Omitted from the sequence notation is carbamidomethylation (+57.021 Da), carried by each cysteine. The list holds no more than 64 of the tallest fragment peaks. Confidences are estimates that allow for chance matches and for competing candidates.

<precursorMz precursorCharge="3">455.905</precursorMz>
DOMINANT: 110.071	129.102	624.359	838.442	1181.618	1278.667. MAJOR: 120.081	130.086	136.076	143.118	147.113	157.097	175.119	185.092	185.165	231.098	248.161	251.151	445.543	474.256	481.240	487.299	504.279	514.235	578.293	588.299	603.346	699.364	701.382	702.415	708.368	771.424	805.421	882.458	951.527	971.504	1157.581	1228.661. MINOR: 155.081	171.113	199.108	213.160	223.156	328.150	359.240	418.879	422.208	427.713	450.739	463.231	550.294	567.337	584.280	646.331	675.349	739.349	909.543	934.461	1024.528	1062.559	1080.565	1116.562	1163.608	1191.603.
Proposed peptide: SPTEIHINPETK
Chance of being right: 99%
Modifications: none; Elemental formula: C59H96N16O21; Theoretical neutral mass: 1364.6936 Da; Cleavages seen: 10 of 11; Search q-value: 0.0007; Precursor neutral mass: 1364.693 Da; Residues whose order the peaks leave open: P9-E10
Annotation: Imm-H at 110.071, y1-H2O at 129.102, y1-NH3 at 130.086, y1 at 147.113, a2 at 157.097, internal PT-CO at 171.113, b2 at 185.092, internal PT at 199.108, internal IH-CO at 223.156, internal TE at 231.098, y2 at 248.161, internal IH at 251.151, internal PTE at 328.150, y4 at 474.256, internal TEIH at 481.240, internal PTEIH at 578.293, y5 at 588.299, y6 at 701.382, y7 at 838.442, y8 at 951.527, y9-H2O at 1062.559, y9 at 1080.565, y10-H2O at 1163.608, y10 at 1181.618, y11 at 1278.667

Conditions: The proteins had been digested by trypsin. Run on Orbitrap Exploris 480.